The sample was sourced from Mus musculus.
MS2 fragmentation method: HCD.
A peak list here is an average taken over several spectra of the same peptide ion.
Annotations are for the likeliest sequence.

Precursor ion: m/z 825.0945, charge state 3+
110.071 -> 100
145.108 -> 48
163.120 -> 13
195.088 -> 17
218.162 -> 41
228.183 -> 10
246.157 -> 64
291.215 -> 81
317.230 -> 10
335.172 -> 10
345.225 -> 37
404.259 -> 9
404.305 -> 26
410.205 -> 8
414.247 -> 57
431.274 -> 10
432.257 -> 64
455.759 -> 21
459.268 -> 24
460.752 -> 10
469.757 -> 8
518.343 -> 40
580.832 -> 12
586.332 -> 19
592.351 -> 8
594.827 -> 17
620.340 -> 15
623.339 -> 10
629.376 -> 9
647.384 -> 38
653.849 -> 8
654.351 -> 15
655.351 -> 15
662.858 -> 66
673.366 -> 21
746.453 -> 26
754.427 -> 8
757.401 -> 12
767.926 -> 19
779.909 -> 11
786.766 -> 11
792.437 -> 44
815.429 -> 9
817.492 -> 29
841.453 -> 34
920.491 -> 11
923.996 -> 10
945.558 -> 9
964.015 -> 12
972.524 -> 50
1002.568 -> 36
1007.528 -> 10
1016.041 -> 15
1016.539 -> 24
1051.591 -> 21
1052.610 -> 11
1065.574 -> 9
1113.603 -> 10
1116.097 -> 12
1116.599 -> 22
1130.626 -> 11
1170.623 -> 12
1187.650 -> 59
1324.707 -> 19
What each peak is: 291.215 (y1 +K[iTRAQ4plex]), 518.343 (y3 +NL), 647.384 (y4 +E), 746.453 (y5 +V), 817.492 (y6 +A), 1002.568 (y8 +GQ), 1130.626 (y9 +Q), 1187.650 (y10 +G), 1324.707 (y11 +H), 662.858 (y11++), 767.926 (y13++ +PI), 246.157 (b1 +[iTRAQ4plex]-T), 345.225 (b2 +V), 432.257 (b3 +S), 586.332 (b5 +PG), 673.366 (b6 +S), 629.376 (y4-H2O), 1113.603 (y9-NH3), 1170.623 (y10-NH3), 653.849 (y11-H2O++), 654.351 (y11-NH3++), 923.996 (y17-H3PO4++), 972.524 (y18-H3PO4++), 1016.041 (y19-H3PO4++), 1065.574 (y20-H3PO4++), 414.247 (b3-H2O), 655.351 (b6-H2O), 754.427 (b7-H2O), 841.453 (b8-H3PO4), 1051.591 (b10-H3PO4), 594.827 (b11-H3PO4++), 623.339 (b12-H3PO4++), 779.909 (b15-H3PO4++), 815.429 (b16-H3PO4++), 218.162 (a1), 317.230 (a2), 404.259 (a3), 792.437 (precursor-H3PO4+++), 195.088 (internal HG), 110.071 (immonium H), 145.108 (whole tag), 1016.539 (y19-H3PO4++ isotope), 1052.610 (b10-H3PO4 isotope)
Best hit: [iTRAQ4plex]-TVSPGSVS[Phospho]PIHGQGQAVENLK[iTRAQ4plex] (0.95)
Modifications: an iTRAQ 4-plex tag on the N-terminus, phosphorylation on S8 and an iTRAQ 4-plex tag on K21
Elemental formula: C98[13C]6H174N29[15N]2O36P
Theoretical neutral mass: 2472.2617 Da
Backbone bonds with an ion: 15 of 20
Protein match: Intersectin-2 (Itsn2, Q9Z0R6)
Residues: 836-856
Species: Mus musculus
Order taken from the database: P4-G5, V7-S8, P9-I10, G14-Q15, N19-L20